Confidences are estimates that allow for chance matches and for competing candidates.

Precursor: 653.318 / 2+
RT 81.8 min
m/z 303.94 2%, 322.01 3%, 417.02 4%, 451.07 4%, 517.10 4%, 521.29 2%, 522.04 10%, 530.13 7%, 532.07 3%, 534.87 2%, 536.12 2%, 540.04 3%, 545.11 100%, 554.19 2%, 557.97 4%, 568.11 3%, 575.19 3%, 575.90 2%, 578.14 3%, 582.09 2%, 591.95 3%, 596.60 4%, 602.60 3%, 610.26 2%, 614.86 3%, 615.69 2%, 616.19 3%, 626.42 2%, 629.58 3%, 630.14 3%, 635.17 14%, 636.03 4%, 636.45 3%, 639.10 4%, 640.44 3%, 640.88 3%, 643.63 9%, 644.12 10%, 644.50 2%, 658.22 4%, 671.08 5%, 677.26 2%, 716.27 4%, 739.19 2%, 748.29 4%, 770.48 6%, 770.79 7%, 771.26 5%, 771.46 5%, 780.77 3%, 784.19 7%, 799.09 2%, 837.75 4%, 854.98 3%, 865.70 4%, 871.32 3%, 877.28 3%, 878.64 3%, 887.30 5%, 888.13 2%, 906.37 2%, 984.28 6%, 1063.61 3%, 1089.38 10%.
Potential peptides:
  TDPDELIAEFR: 0.99
Mods: none
Calculated mass: 1304.6248 Da
Bonds covered: 7 of 10
Observed mass: 1304.621 Da
Residues the ladder does not order: T1-D2, P3-D4, F10-R11
Fragment ions:
ion	m/z
y2+	322.01
y3+	451.07
y4+	522.04
b5-H2O+	540.04
y9++	545.11
b5+	557.97
y5+	635.17
y5+ isotope	636.03
precursor-H2O++	644.12
b6+	671.08
y6+	748.29
b7+	784.19
y7+	877.28
b9+	984.28
y9+	1089.38

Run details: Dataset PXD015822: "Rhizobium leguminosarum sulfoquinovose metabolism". Sample origin: Rhizobium cf. leguminosarum. Conditions of this sample: material: whole cell lysate; treatment: sulfoquinovose. Protease: trypsin. The spectra come from LTQ Orbitrap Elite, and fragmentation was by CID. The fragment scans are low resolution (about ±0.5 m/z).